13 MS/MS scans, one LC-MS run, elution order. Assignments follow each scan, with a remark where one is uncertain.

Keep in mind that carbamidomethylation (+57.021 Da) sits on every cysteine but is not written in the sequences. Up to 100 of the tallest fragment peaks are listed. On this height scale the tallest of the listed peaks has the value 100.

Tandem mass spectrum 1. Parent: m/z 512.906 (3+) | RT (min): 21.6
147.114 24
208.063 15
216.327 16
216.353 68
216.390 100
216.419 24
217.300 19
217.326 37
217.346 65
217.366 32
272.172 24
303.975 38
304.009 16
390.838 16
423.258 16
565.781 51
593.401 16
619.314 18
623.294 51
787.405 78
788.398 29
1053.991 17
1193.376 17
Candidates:
- GSFDGTANPASNRDK: probable, 90%
Modified residues: none; Explained intensity: 28%; Cleavages seen: 5 of 14; Order not shown by the fragments: G1-F3, G5-N8, P9-A10, S11-D14
Marked peaks: {"147.11": "y1", "565.78": "y11²⁺", "619.31": "y5", "623.29": "y12²⁺", "787.41": "y7"}

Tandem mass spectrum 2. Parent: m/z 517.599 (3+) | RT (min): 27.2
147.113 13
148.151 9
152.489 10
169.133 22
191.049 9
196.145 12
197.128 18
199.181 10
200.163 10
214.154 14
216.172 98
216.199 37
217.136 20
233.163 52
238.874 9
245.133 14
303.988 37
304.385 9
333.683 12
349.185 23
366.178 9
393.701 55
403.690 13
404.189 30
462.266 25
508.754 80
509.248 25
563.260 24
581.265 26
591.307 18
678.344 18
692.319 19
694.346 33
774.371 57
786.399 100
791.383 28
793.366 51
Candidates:
- EVHSQLAPGQEEVK: probable, 90%
Modified residues: none; Explained intensity: 25%; Cleavages seen: 5 of 13; Order not shown by the fragments: E1-H3, S4-Q5, P8-V13
Marked peaks: {"147.11": "y1", "366.18": "b3", "393.70": "y7²⁺", "563.26": "b5-H2O", "581.27": "b5", "694.35": "b6", "786.40": "y7"}

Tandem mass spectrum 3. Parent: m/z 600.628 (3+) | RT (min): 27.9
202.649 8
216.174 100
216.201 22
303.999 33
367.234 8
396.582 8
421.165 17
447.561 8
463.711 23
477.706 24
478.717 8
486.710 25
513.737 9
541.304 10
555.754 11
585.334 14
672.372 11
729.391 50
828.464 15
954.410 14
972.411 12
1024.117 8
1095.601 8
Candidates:
- EEDGHHPGLVGSGGPGAVK: probable, 90%
Modified residues: none; Explained intensity: 47%; Cleavages seen: 5 of 18; Order not shown by the fragments: E1-H6, P7-L9, G13-K19
Marked peaks: {"367.23": "internal PGLV", "421.17": "b8-H2O²⁺", "477.71": "b9-H2O²⁺", "486.71": "b9²⁺", "555.75": "b11-H2O²⁺", "585.33": "y7", "672.37": "y8", "729.39": "y9", "828.46": "y10", "954.41": "b9-H2O", "972.41": "b9", "1095.60": "y13"}

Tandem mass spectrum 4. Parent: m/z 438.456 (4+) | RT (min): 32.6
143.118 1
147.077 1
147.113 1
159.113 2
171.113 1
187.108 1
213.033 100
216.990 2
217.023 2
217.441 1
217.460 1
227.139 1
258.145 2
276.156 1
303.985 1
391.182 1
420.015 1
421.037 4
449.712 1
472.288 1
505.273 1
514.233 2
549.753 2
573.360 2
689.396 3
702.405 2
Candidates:
- HNTREPYEAYVDEK: probable, 90%
Modified residues: none; Explained intensity: 7%; Cleavages seen: 6 of 13; Order not shown by the fragments: H1-Y7, Y10-V11
Marked peaks: {"147.11": "y1", "258.15": "y2-H2O", "276.16": "y2", "391.18": "y3", "449.71": "b7²⁺", "514.23": "b8²⁺", "549.75": "b9²⁺"}

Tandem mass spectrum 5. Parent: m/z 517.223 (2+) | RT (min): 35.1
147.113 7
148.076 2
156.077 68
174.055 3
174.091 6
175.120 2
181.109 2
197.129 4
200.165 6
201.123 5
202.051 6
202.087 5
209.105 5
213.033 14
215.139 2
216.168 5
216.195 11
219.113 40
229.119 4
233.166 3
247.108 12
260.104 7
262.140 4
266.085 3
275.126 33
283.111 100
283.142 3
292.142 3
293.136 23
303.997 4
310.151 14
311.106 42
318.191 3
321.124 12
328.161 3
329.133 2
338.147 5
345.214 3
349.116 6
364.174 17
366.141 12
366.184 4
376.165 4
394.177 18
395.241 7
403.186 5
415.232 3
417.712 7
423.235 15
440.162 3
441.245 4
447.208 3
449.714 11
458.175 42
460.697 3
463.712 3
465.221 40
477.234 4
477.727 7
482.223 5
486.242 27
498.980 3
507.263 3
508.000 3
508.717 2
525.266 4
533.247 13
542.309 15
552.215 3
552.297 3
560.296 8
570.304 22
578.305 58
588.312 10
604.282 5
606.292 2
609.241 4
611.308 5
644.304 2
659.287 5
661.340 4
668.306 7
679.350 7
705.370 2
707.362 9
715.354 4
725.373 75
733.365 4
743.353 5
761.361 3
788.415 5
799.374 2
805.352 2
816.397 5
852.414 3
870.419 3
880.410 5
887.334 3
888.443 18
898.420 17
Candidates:
- (ac)-ADHWGYDK: probable, 90%
Modified residues: acetylation on the N-terminus; Explained intensity: 7%; Cleavages seen: 7 of 7; Order not shown by the fragments: none
Marked peaks: {"147.11": "y1", "262.14": "y2", "338.15": "a3", "366.14": "b3", "394.18": "y6-H2O²⁺", "403.19": "y6²⁺", "460.70": "y7²⁺", "482.22": "y4", "552.22": "b4", "609.24": "b5", "668.31": "y5", "805.35": "y6", "887.33": "b7"}

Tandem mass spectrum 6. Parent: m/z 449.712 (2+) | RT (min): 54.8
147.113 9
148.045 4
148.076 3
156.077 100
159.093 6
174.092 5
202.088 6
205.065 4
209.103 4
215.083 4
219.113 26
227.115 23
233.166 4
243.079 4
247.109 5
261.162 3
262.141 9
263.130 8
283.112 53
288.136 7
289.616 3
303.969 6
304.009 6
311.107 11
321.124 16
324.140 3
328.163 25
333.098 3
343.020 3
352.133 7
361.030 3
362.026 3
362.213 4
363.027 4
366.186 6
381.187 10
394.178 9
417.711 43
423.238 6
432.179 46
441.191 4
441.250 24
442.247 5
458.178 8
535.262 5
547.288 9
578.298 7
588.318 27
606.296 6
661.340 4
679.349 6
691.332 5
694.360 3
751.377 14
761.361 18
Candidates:
- M(ox)GFVWDK: probable, 90%
Modified residues: oxidation on M1; Explained intensity: 18%; Cleavages seen: 5 of 6; Order not shown by the fragments: V4-W5
Marked peaks: {"147.11": "y1", "159.09": "imm(W)", "205.07": "b2", "262.14": "y2", "288.14": "b3-CH4SO", "324.14": "a3", "352.13": "b3", "417.71": "prec-CH4SO²⁺", "547.29": "y4", "694.36": "y5", "751.38": "y6"}

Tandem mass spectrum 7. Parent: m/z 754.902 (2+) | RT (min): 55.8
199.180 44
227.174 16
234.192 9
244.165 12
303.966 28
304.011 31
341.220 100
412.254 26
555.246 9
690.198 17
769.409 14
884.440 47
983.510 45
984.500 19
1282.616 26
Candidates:
- LLGNQVDDIEAPPK: confident, 99%
Modified residues: none; Explained intensity: 75%; Cleavages seen: 7 of 13; Order not shown by the fragments: G3-Q5, D8-E10, P13-K14
Marked peaks: {"199.18": "a2", "227.17": "b2", "244.17": "y2", "341.22": "y3", "412.25": "y4", "769.41": "y7", "884.44": "y8", "983.51": "y9", "1282.62": "y12"}

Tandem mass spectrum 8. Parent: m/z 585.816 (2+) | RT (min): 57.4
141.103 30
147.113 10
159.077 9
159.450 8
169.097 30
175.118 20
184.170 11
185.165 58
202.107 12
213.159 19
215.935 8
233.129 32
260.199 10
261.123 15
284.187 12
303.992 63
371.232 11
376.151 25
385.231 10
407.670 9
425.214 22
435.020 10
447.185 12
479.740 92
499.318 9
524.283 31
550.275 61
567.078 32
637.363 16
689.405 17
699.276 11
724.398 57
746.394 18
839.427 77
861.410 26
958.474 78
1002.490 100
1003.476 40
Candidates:
- IVPDEIDEIK: confident, 99%
Modified residues: none; Explained intensity: 29%; Cleavages seen: 5 of 9; Order not shown by the fragments: I1-V2, E5-E8
Marked peaks: {"147.11": "y1", "185.17": "a2", "213.16": "b2", "260.20": "y2", "371.23": "y3-H2O", "479.74": "y8²⁺", "746.39": "y6", "861.41": "y7", "958.47": "y8"}

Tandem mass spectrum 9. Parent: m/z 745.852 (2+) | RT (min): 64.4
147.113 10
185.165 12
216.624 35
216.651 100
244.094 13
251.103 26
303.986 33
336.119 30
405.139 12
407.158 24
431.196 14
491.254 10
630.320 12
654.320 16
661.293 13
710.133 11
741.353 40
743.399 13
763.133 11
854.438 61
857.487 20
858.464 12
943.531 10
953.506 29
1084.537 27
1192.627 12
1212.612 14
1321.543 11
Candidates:
- DYGAMVISYGSTAR: confident, 99%
Modified residues: none; Explained intensity: 44%; Cleavages seen: 8 of 13; Order not shown by the fragments: D1-Y2, G10-R14
Marked peaks: {"251.10": "a2", "336.12": "b3", "407.16": "b4", "491.25": "y5", "654.32": "y6", "741.35": "y7", "854.44": "y8", "953.51": "y9", "1084.54": "y10", "1212.61": "y12"}

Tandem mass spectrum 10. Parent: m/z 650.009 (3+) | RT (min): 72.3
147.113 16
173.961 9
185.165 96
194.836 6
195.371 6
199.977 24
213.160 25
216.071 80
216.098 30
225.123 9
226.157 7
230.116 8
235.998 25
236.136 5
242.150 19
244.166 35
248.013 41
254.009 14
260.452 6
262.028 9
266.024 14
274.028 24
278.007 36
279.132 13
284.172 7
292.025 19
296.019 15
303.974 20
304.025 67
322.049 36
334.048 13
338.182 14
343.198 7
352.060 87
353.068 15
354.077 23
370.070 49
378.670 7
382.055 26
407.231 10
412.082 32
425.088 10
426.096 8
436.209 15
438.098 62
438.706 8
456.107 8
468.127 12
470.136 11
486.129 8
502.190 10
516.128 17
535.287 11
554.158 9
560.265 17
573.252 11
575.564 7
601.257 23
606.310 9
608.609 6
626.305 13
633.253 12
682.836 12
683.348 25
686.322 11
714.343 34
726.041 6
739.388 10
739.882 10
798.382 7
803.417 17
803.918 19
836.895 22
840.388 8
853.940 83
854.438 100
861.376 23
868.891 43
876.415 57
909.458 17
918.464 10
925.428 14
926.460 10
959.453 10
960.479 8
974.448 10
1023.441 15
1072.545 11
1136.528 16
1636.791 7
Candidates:
- LQTQLLALDREAEEYR: probable, 90%
Modified residues: none; Explained intensity: 16%; Cleavages seen: 5 of 15; Order not shown by the fragments: L1-Q2, A7-E14, Y15-R16
Marked peaks: {"225.12": "b2-NH3", "242.15": "b2", "338.18": "y2", "343.20": "b3", "626.31": "y10²⁺", "739.39": "y12²⁺", "803.42": "y13²⁺", "803.92": "y13²⁺ isotope", "853.94": "y14²⁺", "854.44": "y14²⁺ isotope", "909.46": "y15-NH3²⁺"}
Likely interfering peptide: VLGFCHVLM(ox)PEDQYPK [z=3] - y1 147.11, b2 213.16, y2 244.17, y3 407.23, y4 535.29, b6 714.34, y7 876.42, y8 1023.44, y9 1136.53

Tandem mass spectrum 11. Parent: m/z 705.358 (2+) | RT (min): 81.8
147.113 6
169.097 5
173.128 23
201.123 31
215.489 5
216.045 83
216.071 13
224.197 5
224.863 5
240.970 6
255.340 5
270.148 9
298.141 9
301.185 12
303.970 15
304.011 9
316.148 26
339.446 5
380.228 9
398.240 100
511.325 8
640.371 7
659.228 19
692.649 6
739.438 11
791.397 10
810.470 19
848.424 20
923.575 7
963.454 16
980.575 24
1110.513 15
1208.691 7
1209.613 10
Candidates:
- SIVFDGPFGESVR: probable, 90%
Modified residues: none; Explained intensity: 22%; Cleavages seen: 5 of 12; Order not shown by the fragments: S1-I2, P7-R13
Marked peaks: {"173.13": "a2", "201.12": "b2", "791.40": "y7", "848.42": "y8", "963.45": "y9", "1110.51": "y10", "1209.61": "y11"}
Likely interfering peptide: LSDLGLAVELPPGK [z=2] - y1 147.11, y3 301.19, b3 316.15, y4 398.24, y5 511.33, y7 739.44, y8 810.47, y10 980.58, y12 1208.69

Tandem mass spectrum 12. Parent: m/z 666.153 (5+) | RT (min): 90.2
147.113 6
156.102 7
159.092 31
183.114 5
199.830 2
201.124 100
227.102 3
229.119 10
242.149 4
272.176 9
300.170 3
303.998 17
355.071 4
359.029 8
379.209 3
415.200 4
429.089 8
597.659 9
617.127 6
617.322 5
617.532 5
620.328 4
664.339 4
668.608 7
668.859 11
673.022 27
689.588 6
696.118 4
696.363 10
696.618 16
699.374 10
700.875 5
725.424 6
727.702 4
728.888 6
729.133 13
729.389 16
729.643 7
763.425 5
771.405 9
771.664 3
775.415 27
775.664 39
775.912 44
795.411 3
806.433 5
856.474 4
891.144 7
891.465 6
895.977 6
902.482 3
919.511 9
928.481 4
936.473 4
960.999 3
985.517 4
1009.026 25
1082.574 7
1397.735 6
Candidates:
- DIWIQHIQLYPEAGHKPTLTEMHNTLLK: probable, 90%
Modified residues: none; Explained intensity: 45%; Cleavages seen: 11 of 27; Order not shown by the fragments: D1-I2, I4-Q5, H6-Y10, P11-E12, A13-H15, P17-T20, H23-L27
Marked peaks: {"147.11": "y1", "159.09": "imm(W)", "201.12": "a2", "227.10": "internal PE", "229.12": "b2", "242.15": "internal IQ", "272.18": "internal IW-CO", "300.17": "internal IW", "379.21": "internal IQH", "415.20": "b3", "597.66": "y16³⁺", "673.02": "y18³⁺", "699.37": "y12²⁺", "725.42": "y6", "763.43": "y13²⁺", "795.41": "b13-H2O²⁺", "856.47": "y7", "891.14": "y23³⁺", "895.98": "y16²⁺", "985.52": "y8", "1009.03": "y18²⁺", "1397.74": "y12"}

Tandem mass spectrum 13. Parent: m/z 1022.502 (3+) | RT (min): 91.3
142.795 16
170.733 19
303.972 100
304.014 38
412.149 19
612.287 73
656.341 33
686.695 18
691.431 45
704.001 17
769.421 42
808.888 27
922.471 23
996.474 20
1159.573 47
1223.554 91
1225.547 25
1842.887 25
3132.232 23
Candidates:
- HLEYLISTTNETNVNIPQM(ox)ADTLFER: possible, 60%
Marked peaks: {"612.29": "y10²⁺", "656.34": "b5", "769.42": "b6", "1159.57": "y10-CH4SO", "1223.55": "y10", "1842.89": "b16"}

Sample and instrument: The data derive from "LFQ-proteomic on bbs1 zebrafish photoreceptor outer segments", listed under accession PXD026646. Organism of origin: Danio rerio. The sample: material: photoreceptor outer segments (retina); genotype: wild type sibling; time: adult, 5 months; extract: sucrose gradient enriched outer segments. The digesting enzyme was trypsin. Peptides were fragmented with HCD and the spectra were recorded on Q Exactive HF.